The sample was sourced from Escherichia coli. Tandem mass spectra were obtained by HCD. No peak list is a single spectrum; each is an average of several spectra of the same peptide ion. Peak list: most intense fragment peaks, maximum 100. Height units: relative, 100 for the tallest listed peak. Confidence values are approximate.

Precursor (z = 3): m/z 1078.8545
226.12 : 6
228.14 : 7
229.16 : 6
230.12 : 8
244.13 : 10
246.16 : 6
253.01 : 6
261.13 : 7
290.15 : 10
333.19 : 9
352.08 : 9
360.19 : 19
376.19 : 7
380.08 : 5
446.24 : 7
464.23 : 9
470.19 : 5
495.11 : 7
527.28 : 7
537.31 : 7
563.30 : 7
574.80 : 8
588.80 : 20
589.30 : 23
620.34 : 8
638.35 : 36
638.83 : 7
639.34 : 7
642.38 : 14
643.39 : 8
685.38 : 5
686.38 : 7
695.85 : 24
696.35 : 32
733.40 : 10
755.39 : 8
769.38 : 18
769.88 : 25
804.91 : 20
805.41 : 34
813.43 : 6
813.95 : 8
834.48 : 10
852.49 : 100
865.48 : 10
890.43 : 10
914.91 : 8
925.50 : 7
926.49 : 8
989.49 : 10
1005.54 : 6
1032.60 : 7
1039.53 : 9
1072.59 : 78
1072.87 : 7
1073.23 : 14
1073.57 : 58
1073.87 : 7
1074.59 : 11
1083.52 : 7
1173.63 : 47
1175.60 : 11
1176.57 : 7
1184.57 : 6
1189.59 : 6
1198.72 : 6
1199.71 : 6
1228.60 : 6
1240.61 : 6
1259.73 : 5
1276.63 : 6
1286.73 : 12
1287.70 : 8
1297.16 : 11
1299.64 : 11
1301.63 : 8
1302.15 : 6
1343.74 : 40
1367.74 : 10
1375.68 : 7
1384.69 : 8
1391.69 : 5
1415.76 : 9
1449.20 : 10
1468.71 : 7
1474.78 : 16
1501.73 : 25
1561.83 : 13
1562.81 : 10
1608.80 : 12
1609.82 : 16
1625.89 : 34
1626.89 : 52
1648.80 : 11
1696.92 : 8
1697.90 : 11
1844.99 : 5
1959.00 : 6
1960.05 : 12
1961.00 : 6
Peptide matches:
#1 QTAGEFAEQFNLHLFPQTWVTDIDAEAR 0.90
Elemental formula: C146H212N38O46
Explained intensity: 9%
Bond coverage: 9 of 27
Organism: Escherichia coli
Residues the ladder does not order: Q1-T2, A3-L14, P16-Q17, T21-D24, A25-E26, A27-R28
Peak labels:
| m/z | ion |
|---|---|
| 246.16 | y2 |
| 446.24 | y4 |
| 890.43 | y8 |
| 989.49 | y9 |
| 1175.60 | y10 |
| 1276.63 | y11 |
| 638.83 | y11++ |
| 1501.73 | y13 |
| 1648.80 | y14 |
| 230.12 | b2 |
| 1959.00 | b17 |
| 470.19 | b5-NH3 |
| 1072.87 | precursor-H2O+++ |
| 639.34 | y11++ isotope |